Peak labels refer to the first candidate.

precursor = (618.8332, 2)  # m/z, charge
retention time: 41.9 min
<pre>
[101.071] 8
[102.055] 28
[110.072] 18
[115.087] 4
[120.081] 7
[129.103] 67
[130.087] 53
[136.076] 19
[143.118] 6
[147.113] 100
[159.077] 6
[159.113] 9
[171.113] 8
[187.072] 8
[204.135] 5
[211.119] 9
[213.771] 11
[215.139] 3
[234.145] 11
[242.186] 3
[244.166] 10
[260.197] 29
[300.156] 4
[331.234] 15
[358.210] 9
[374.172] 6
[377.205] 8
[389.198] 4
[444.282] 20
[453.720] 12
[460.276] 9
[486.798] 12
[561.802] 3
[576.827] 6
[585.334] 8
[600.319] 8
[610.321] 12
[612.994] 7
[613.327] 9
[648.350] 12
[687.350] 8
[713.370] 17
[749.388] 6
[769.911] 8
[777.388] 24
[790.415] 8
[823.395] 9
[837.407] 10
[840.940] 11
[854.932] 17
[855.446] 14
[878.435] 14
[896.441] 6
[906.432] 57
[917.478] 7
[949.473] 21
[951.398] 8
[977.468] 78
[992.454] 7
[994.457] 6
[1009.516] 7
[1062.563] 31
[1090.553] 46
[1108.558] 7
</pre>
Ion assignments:
ion	m/z
y1	147.11
b9	977.47
y1-18	129.10
b8	906.43
y1-17	130.09
b10	1090.55
a10	1062.56
y2	260.20
imm. E	102.06
b7	777.39
a9	949.47
imm. Y	136.08
y3	331.23
a8	878.44
b6	648.35
b8^2+	453.72
parent-17^2+	610.32
b2-17	211.12
y4	460.28
y9	1009.52
y8	896.44
b7^2+	389.20
y2-18	242.19
Match: ARLSGYEEALK, near certain, 99%
Modified residues: none
Formula: C54H89N15O18
Error: +0.7 ppm
Intensity explained: 65%
Bond coverage: 7 of 10
Precursor neutral mass: 1235.652 Da
Order not fixed by the main ion series: A1-R2, S4-Y6

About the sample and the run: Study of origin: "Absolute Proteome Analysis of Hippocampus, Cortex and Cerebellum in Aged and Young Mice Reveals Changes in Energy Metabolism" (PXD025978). The sample analysed here came from Mus musculus. Experimental condition: strain: C57BL/10J; extract: SDS lysate, MED FASP LysC and trypsin digest. The protease used was trypsin. Recorded with HCD fragmentation (instrument: Q Exactive HF).